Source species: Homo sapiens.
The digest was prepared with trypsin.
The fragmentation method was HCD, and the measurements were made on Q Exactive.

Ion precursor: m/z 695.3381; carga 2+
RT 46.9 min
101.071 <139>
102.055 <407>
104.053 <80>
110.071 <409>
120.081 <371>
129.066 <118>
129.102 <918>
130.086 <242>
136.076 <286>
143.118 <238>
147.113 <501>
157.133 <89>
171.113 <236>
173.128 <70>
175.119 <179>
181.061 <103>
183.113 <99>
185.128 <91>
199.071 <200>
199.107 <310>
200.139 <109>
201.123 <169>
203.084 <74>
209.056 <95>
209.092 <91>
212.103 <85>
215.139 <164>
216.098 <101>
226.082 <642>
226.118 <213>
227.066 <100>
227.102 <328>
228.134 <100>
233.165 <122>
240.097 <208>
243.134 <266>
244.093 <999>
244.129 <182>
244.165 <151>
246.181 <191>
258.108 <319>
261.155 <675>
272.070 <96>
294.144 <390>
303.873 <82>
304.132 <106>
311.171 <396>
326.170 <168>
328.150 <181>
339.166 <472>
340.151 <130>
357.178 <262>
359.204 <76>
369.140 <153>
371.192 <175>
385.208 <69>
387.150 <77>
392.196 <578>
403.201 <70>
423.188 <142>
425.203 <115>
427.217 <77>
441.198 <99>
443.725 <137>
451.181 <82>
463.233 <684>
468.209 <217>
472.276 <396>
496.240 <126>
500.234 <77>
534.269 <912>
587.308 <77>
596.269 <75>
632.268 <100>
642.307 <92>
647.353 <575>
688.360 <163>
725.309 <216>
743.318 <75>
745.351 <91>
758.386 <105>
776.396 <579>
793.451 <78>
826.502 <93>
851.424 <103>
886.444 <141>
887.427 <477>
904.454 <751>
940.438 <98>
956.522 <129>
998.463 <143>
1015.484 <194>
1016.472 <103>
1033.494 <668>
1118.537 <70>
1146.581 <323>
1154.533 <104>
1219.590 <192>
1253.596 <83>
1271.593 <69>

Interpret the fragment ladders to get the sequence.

Neutral precursor mass: 1388.662 Da, from m/z 695.3381 at charge 2+.

The y series is read from the C-terminus and starts from water plus a proton (19.018):
y1 147.113: +128.095 = K
y2 261.155: +114.042 = N
y3 392.196: +131.041 = M
y4 463.233: +71.037 = A
y5 534.269: +71.036 = A
y6 647.353: +113.084 = L/I
y7 776.396: +129.043 = E
y8 904.454: +128.058 = Q
y9 1033.494: +129.040 = E
y10 1146.581: +113.087 = L/I
Subtract the last y ion from the whole peptide (MH+): 243.09 = a mass that would fit D + Q, or E + N, or G + W

b ladder, read from the N-terminal end, beginning with a proton (1.007):
b2 244.093: +243.086 = a mass that would fit D + Q, or E + N, or G + W
b3 357.178: +113.085 = L/I
b? 743.318: +386.140 = a gap of unknown composition

Combined: [243.086 Da]LEQELAAMNK. These steps give only the mass of each gap. I and L are not distinguished.

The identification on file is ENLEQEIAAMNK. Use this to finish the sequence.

243.086: EN, 243.086 by calculation
The whole peptide comes to 1388.661 Da, against 1388.662 measured.

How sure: 99%
Peaks accounted for:
y1	147.113
y2	261.155
y3	392.196
y4	463.233
y5	534.269
y6	647.353
y7	776.396
y8	904.454
y9	1033.494
y10	1146.581
b2	244.093
b3	357.178
b6	743.318
y1-H2O	129.102
y1-NH3	130.086
y2-NH3	244.129
y7-H2O	758.386
y8-H2O	886.444
y8-NH3	887.427
y8-H2O++	443.725
y9-H2O	1015.484
y9-NH3	1016.472
b2-H2O	226.082
b2-NH3	227.066
b3-H2O	339.166
b3-NH3	340.151
b4-H2O	468.209
b5-H2O	596.269
b6-H2O	725.309
a1	102.055
a2	216.098
internal-IA-CO	157.133
internal-IA	185.128
internal-NL-CO	200.139
internal-AM	203.084
internal-LE-CO	215.139
internal-NL	228.134
internal-EQ-H2O	240.097
internal-LE	243.134
internal-EQ	258.108
internal-EQE-H2O	369.140
internal-LEQ	371.192
internal-EIAA	385.208
internal-EQE	387.150
internal-LEQE	500.234
immonium Q	101.071
immonium M	104.053